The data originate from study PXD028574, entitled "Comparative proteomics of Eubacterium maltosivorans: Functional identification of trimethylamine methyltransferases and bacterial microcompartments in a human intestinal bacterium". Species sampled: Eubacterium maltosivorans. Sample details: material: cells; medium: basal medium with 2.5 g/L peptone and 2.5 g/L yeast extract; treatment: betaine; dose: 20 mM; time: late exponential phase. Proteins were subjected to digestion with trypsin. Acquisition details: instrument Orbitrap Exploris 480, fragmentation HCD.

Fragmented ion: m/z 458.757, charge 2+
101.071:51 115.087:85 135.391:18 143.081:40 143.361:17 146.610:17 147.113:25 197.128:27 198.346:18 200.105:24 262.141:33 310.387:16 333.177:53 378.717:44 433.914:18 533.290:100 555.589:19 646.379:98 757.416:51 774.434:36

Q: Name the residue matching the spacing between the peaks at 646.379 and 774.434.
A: Spacing 128.055 -> glutamine (Q), residue mass 128.059.

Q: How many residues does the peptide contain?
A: Its length is 9 residues.

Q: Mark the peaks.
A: 147.113 (y1); 262.141 (y2); 333.177 (y3); 533.290 (y5); 646.379 (y6); 774.434 (y7); 143.081 (b2); 757.416 (y7-17); 378.717 (y7-18^2); 115.087 (a2); 200.105 (int(AQ)); 101.071 (Imm-Q)

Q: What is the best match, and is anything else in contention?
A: AAQISLADK, very high